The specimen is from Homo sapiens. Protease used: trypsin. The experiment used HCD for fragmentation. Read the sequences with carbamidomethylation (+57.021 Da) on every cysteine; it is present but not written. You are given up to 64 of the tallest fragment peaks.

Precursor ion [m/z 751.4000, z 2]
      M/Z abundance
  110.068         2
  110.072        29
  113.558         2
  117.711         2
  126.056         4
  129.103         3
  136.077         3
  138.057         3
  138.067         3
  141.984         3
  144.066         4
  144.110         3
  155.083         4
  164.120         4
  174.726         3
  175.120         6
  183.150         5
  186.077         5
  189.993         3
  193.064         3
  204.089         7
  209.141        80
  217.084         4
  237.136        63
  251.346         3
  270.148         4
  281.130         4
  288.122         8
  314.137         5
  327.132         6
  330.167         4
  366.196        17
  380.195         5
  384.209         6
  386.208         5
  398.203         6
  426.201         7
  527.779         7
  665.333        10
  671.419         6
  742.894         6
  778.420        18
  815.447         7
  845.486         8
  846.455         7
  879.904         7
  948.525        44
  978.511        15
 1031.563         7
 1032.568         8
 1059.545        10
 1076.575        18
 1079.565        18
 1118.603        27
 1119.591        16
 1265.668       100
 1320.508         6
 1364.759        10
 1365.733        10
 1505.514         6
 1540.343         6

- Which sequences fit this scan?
  HVFSWTLQQVTR, probability 90%

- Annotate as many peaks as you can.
  175.120 [y1]; 845.486 [y7]; 1031.563 [y8]; 1118.603 [y9]; 1265.668 [y10]; 1364.759 [y11]; 237.136 [b2]; 384.209 [b3]; 366.196 [b3-H2O]; 209.141 [a2]; 742.894 [precursor-NH3 2+]; 110.072 [imm H]; 1032.568 [y8 13C]

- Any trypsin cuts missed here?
  No.

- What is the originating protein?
  TELO2-interacting protein 2 (TTI2, Q6NXR4), residues 227 to 238.

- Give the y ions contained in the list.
  y1, y7, y8, y9, y10 and y11.

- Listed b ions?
  b2 and b3.